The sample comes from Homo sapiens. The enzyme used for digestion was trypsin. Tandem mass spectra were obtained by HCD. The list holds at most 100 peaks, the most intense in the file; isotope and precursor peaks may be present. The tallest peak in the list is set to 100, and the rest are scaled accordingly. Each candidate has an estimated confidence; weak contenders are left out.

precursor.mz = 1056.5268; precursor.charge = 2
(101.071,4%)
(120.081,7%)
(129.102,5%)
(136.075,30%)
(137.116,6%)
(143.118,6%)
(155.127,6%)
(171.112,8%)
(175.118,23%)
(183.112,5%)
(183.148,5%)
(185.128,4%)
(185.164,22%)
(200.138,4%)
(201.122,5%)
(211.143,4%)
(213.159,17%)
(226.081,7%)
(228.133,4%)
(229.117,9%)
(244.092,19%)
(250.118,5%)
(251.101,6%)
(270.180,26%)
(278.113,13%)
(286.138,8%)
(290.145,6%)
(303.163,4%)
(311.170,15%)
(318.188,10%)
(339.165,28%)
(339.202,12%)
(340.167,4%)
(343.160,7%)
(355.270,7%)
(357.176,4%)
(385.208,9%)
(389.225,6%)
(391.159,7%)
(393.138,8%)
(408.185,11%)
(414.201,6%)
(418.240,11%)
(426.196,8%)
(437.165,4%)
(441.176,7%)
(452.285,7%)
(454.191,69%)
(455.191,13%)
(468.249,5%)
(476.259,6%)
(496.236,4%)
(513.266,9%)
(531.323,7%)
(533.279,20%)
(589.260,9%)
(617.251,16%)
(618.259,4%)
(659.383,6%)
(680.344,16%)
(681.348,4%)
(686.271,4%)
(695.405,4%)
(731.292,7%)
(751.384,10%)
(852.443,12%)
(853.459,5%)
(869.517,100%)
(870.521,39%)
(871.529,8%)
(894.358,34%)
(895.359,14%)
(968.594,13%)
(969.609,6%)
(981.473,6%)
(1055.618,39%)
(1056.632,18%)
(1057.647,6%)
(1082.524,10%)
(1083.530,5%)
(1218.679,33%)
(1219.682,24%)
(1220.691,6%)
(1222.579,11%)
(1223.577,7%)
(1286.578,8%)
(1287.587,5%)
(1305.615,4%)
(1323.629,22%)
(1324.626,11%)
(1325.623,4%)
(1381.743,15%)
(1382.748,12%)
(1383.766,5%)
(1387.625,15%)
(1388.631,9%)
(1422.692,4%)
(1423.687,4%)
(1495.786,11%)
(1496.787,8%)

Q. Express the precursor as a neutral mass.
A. Subtract 1.00728 from the m/z and multiply the result by 2: 2111.039 Da.

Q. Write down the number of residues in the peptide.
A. The peptide has 17 residues.

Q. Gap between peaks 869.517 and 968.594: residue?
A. The separation is 99.077, consistent with valine (V) at residue mass 99.068.

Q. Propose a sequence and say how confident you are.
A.
1) (pyro)-QNLDYNYYSVPIQIKDR	confident, 99%

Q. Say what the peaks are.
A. immonium Q at 101.071, immonium Y at 136.075, y1+ at 175.118, internal PI-CO at 183.148, internal NL-CO at 200.138, internal LD-CO at 201.122, internal PI at 211.143, b2+ at 226.081, internal NL at 228.133, internal LD at 229.117, internal YN-CO at 250.118, internal YS at 251.101, internal YN at 278.113, y2+ at 290.145, a3+ at 311.170, b3+ at 339.165, internal PIQ at 339.202, b3+ iso1 at 340.167, internal NLD at 343.160, internal DYN at 393.138, y3+ at 418.240, a4+ at 426.196, b4-NH3+ at 437.165, internal YNY at 441.176, internal PIQI at 452.285, b4+ at 454.191, b4+ iso1 at 455.191, y4+ at 531.323, a5+ at 589.260, b5+ at 617.251, b5+ iso1 at 618.259, y5+ at 659.383, internal PIQIKD at 695.405, b6+ at 731.292, y7+ at 869.517, y7+ iso1 at 870.521, y7+ iso2 at 871.529, b7+ at 894.358, b7+ iso1 at 895.359, y8+ at 968.594, y10+ at 1218.679, y10+ iso1 at 1219.682, y10+ iso2 at 1220.691, y11+ at 1381.743, y11+ iso1 at 1382.748, y12+ at 1495.786, y12+ iso1 at 1496.787

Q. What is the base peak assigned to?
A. The identity of the m/z 869.517 peak is y7+: the last 7 residues (PIQIKDR), charge 1+.